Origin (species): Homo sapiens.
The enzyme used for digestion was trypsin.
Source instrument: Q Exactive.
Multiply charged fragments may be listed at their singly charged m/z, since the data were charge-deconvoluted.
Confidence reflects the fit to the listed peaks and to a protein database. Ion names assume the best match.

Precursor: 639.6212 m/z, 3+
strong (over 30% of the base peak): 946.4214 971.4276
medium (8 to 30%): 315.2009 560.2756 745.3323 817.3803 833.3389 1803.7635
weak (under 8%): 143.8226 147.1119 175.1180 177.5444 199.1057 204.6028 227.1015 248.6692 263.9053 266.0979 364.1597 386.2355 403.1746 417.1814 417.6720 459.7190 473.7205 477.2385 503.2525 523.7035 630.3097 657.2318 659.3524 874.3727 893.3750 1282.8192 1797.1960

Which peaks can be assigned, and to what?
147.11  y_1 +K
315.20  y_3 +PA
386.24  y_4 +A
630.31  y_6 +DE
745.33  y_7 +D
874.37  y_8 +E
971.43  y_9 +P
1803.76  y_17
477.24  b_4
817.38  b_8
946.42  b_9 +E
893.38  y_17-H2O²⁺
199.11  PE-CO internal
227.10  PE internal
364.16  PEH internal
657.23  PEDDEA internal

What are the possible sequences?
LPEHPEGGEPEDDEAPAK
Match probability: 99%
Could also be: -